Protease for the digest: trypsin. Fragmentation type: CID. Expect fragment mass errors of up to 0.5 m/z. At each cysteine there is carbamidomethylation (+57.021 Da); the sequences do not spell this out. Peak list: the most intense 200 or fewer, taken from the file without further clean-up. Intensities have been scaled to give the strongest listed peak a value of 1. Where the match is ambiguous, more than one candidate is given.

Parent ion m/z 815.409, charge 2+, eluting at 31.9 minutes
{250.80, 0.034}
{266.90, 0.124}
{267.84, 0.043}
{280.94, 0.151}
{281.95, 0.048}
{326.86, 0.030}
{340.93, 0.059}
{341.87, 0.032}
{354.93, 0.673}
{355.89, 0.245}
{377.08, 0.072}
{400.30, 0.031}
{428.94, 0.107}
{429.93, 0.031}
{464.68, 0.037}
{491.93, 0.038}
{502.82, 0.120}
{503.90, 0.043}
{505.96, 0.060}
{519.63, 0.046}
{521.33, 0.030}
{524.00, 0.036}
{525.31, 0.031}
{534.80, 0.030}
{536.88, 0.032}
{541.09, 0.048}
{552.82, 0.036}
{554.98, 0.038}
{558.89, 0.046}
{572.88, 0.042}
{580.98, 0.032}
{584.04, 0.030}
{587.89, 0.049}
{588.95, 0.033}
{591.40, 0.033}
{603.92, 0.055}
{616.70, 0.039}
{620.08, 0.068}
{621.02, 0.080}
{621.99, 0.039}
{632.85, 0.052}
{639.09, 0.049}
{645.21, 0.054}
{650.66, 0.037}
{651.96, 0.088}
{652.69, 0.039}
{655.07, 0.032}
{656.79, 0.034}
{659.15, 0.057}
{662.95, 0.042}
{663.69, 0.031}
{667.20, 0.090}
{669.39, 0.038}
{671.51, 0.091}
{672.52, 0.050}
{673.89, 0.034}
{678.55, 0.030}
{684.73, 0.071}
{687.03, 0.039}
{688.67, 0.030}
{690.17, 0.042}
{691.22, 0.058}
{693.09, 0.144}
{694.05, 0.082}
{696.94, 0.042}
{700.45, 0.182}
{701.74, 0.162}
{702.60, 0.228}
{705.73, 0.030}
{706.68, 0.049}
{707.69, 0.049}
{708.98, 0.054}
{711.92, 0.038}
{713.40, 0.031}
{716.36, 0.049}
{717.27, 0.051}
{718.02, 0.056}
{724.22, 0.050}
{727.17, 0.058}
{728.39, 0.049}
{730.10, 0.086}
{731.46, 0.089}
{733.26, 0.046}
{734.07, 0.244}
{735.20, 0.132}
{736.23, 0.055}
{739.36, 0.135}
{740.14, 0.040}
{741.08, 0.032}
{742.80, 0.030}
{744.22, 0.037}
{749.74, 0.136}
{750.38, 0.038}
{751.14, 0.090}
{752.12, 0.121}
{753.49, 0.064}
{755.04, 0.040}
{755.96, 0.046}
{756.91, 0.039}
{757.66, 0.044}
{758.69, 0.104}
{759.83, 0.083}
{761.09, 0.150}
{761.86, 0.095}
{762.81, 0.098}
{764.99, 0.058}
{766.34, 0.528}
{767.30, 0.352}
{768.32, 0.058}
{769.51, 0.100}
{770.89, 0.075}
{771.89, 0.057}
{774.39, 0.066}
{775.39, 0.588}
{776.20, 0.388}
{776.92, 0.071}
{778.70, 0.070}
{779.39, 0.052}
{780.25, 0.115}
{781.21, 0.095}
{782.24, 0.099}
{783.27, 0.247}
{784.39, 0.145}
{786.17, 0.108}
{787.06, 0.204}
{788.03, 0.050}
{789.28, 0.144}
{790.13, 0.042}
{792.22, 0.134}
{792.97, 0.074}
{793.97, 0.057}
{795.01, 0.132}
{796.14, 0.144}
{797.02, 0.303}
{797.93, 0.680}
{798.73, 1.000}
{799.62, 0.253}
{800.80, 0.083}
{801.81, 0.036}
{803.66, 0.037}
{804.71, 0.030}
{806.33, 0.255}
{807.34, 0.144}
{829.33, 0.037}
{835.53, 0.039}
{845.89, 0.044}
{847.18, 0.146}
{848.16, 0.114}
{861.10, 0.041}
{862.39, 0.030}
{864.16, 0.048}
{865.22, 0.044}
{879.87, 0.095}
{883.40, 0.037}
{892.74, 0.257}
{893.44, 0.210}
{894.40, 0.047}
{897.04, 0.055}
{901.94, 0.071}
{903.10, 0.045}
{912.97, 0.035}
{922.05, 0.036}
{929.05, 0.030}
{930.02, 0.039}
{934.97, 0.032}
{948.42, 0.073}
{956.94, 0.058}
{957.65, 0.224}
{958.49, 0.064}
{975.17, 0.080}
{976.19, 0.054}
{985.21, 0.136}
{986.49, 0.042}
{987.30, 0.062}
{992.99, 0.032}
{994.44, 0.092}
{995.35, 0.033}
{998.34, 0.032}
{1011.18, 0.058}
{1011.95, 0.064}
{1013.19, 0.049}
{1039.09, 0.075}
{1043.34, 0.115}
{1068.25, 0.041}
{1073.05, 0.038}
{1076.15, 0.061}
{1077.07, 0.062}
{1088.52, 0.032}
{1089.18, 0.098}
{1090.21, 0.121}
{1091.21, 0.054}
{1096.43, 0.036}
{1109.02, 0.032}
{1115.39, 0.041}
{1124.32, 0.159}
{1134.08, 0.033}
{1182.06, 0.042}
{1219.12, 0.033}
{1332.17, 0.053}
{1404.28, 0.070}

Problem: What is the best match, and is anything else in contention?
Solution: LLANENQLNNETEK [0.99]

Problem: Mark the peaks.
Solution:
ion	m/z
y3	377.08
y4	505.96
b5-NH3	524.00
b5	541.09
y5	620.08
b6	655.07
y6	734.07
y6+i	735.20
y13^2	758.69
b7	783.27
b7+i	784.39
prec-H2O^2	806.33
y7	847.18
y8	975.17
y8+i	976.19
y9	1089.18
b10	1124.32

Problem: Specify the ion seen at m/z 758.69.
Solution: The ion y13^2 gives the peak at m/z 758.69; it corresponds to the last 13 residues (LANENQLNNETEK), charge 2+.

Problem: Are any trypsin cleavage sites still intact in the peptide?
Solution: Missed cleavages: none.

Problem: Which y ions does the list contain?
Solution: y3, y4, y5, y6, y7, y8, y9 and y13.